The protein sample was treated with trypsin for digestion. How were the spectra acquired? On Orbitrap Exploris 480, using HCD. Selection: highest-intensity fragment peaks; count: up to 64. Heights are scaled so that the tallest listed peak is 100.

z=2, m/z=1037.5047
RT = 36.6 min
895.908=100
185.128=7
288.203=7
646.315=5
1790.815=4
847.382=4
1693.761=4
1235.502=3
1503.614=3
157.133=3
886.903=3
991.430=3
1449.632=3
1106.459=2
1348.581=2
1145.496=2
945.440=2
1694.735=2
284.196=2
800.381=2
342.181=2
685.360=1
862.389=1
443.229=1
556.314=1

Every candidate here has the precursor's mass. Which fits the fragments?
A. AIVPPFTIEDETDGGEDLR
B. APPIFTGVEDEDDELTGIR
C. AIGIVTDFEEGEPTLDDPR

A, which is AIVPPFTIEDETDGGEDLR.

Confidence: 0.99
Annotation: 895.908 y16++; 185.128 b2; 288.203 y2; 646.315 y6; 1790.815 y16; 847.382 y15++; 1693.761 y15; 1235.502 y11; 157.133 a2; 886.903 y16-H2O++; 991.430 y9; 1449.632 y13; 1106.459 y10; 1348.581 y12; 945.440 y17++; 284.196 b3; 342.181 int. PPF; 685.360 int. PPFTIE; 862.389 y8; 443.229 int. PPFT; 556.314 int. PPFTI